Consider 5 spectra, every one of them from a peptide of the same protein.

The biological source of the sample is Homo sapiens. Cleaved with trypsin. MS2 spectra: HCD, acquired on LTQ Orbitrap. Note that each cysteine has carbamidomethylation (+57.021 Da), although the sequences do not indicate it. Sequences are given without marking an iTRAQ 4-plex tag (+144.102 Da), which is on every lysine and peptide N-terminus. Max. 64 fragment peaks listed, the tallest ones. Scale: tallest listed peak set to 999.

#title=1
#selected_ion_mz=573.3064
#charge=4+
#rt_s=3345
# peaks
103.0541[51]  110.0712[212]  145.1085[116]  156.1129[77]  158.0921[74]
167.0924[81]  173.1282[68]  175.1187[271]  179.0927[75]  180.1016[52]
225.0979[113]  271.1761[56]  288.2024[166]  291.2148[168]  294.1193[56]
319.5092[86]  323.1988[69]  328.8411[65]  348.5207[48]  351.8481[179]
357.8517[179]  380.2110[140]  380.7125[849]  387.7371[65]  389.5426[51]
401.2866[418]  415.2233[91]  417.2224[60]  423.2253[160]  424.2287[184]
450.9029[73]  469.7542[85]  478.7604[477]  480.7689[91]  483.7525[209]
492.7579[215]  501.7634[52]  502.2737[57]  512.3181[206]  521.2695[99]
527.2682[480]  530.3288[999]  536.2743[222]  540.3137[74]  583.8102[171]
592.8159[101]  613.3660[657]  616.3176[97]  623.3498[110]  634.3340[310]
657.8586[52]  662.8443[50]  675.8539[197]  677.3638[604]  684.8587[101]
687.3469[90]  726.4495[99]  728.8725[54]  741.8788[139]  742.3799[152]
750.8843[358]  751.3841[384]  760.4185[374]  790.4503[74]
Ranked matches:
1. NNKDSHSLTTNIM(ox)EILR (confidence 99%)
Explained peaks: 530.3288 y4, 380.7125 b4++, 613.3660 y5-CH4SO, 677.3638 y5, 527.2682 b7-H2O++, 401.2866 y3, 751.3841 b11++ iso1, 760.4185 b4, 750.8843 b11++, 634.3340 b9-H2O++, 175.1187 y1, 536.2743 b7++, 492.7579 b6++, 110.0712 H immonium, 483.7525 b6-H2O++, 512.3181 y4-H2O, 424.2287 b5++, 357.8517 b7+++, 583.8102 b8-H2O++, 288.2024 y2, 742.3799 b11-H2O++ iso1, 741.8788 b11-H2O++, 145.1085 intact tag, 225.0979 internal SH, 684.8587 b10-H2O++, 592.8159 b8++, 726.4495 y6-CH4SO, 415.2233 b5-H2O++, 790.4503 y6, 158.0921 y1-NH3, 323.1988 b3++, 328.8411 b6+++, 502.2737 internal NKD, 271.1761 y2-NH3

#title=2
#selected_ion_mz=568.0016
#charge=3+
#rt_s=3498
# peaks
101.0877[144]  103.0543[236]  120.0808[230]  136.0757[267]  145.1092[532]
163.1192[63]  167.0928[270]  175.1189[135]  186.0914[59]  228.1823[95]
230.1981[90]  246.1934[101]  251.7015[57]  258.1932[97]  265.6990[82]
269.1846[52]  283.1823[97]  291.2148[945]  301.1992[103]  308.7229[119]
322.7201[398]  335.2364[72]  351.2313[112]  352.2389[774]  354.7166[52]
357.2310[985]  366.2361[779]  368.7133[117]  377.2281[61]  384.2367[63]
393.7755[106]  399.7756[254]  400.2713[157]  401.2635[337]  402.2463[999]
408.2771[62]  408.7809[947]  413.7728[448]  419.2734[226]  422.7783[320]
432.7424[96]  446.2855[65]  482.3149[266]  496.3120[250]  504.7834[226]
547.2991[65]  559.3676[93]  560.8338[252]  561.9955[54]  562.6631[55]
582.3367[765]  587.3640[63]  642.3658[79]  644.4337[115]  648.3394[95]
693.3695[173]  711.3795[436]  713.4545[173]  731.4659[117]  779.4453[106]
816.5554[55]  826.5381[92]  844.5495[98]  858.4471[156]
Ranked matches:
1. LKNSLFEYQK (confidence 99%)
Explained peaks: 402.2463 y2-NH3, 357.2310 b4-H2O++, 291.2148 y1, 366.2361 b4++, 582.3367 y3, 145.1092 intact tag, 413.7728 b5-H2O++, 711.3795 y4, 322.7201 b3++, 401.2635 y2-H2O, 422.7783 b5++, 136.0757 Y immonium, 560.8338 b7++, 496.3120 b6++, 120.0808 F immonium, 419.2734 y2, 713.4545 b4-H2O, 693.3695 y4-H2O, 858.4471 y5, 731.4659 b4, 644.4337 b3, 844.5495 b5, 258.1932 b1, 826.5381 b5-H2O, 230.1981 a1, 265.6990 b2++, 642.3658 b8++, 587.3640 internal KNSL, 816.5554 a5, 561.9955 prec-H2O+++

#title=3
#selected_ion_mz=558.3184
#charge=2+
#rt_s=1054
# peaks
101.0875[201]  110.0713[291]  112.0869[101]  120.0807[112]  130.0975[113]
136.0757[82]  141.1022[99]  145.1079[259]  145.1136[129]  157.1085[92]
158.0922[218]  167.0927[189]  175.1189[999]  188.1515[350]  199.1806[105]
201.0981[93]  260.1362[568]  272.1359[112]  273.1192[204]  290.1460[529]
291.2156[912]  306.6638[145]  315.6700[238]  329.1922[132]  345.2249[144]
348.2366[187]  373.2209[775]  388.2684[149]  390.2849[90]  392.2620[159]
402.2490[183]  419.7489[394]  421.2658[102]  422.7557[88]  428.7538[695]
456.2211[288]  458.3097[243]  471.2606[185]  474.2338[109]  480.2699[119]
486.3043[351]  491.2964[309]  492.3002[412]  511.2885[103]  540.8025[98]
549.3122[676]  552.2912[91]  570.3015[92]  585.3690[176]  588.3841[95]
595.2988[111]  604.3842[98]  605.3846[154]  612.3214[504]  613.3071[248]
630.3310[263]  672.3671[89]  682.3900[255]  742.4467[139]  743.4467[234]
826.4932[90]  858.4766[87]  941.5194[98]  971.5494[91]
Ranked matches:
1. DLLPSRDR (confidence 85%)
Explained peaks: 175.1189 y1, 373.2209 b2, 428.7538 y7++, 549.3122 prec-H2O++, 260.1362 b1, 290.1460 y2, 612.3214 y5-H2O, 419.7489 y7-H2O++, 486.3043 b3, 456.2211 internal PSRD, 630.3310 y5, 145.1079 intact tag, 613.3071 y5-NH3, 458.3097 a3, 315.6700 y5++, 158.0922 y1-NH3, 273.1192 y2-NH3, 471.2606 b7++, 306.6638 y5-H2O++, 345.2249 a2, 272.1359 y2-H2O, 112.0869 R-NH3 immonium, 941.5194 b7, 157.1085 y1-H2O, 826.4932 b6

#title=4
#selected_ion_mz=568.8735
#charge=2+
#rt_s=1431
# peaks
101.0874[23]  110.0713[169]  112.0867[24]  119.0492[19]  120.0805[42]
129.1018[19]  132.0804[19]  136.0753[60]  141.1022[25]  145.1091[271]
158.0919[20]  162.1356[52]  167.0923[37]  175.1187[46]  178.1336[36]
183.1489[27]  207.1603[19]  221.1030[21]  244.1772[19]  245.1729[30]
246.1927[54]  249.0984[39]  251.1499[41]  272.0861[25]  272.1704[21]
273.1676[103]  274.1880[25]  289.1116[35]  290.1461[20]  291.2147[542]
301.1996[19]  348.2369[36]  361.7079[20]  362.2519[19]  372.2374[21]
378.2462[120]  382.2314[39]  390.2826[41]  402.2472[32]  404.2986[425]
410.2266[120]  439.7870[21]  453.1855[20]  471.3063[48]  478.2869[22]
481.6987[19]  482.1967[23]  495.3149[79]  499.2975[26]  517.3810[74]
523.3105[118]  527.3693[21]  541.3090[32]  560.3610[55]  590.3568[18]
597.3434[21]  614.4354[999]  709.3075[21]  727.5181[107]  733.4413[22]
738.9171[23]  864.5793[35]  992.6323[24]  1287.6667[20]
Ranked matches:
1. QHLPLIK (confidence 99%)
Explained peaks: 614.4354 y4, 291.2147 y1, 404.2986 y2, 145.1091 intact tag, 110.0713 H immonium, 410.2266 b2, 523.3105 b3, 727.5181 y5, 273.1676 b1, 495.3149 a3, 517.3810 y3, 560.3610 prec-NH3++, 251.1499 internal HL, 382.2314 a2, 864.5793 y6, 245.1729 a1, 274.1880 y1-NH3, 733.4413 b5

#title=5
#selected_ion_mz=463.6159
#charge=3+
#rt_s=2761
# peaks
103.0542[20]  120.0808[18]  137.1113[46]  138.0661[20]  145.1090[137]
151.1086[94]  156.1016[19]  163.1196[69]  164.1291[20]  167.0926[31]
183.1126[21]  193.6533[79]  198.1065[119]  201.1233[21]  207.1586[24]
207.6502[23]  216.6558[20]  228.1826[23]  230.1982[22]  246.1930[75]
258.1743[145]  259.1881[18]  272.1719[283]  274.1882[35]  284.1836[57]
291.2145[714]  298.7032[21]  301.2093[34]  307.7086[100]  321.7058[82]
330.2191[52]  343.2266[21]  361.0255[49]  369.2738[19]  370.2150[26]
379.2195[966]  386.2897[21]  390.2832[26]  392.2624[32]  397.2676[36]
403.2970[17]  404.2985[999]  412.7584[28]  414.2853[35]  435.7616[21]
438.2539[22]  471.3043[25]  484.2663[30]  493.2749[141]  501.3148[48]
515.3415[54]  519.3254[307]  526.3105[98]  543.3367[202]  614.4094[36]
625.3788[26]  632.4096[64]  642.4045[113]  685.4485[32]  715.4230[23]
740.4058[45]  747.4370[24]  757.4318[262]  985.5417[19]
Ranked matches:
1. RLEVDIDIK (confidence 99%)
Explained peaks: 404.2985 y2, 379.2195 b5++, 291.2145 y1, 519.3254 y3, 272.1719 b3++, 757.4318 b5, 543.3367 b3, 493.2749 b7++, 145.1090 intact tag, 642.4045 b4, 526.3105 b3-NH3, 151.1086 b1++, 321.7058 b4++, 632.4096 y4, 515.3415 a3, 501.3148 y3-H2O, 740.4058 b5-NH3, 397.2676 b2-NH3, 614.4094 a4, 274.1882 y1-NH3, 301.2093 b1, 484.2663 b7-H2O++, 625.3788 b4-NH3, 370.2150 b5-H2O++, 747.4370 y5, 207.6502 b2++, 435.7616 b6++, 386.2897 y2-H2O, 985.5417 b7

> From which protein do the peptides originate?
Fibrinogen alpha chain (FGA, P02671).

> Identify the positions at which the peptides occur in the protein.
LKNSLFEYQK (88-97), NNKDSHSLTTNIMEILR (98-114), RLEVDIDIK (168-176), DLLPSRDR (211-218), QHLPLIK (219-225).

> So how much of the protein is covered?
51/866 residues (6%).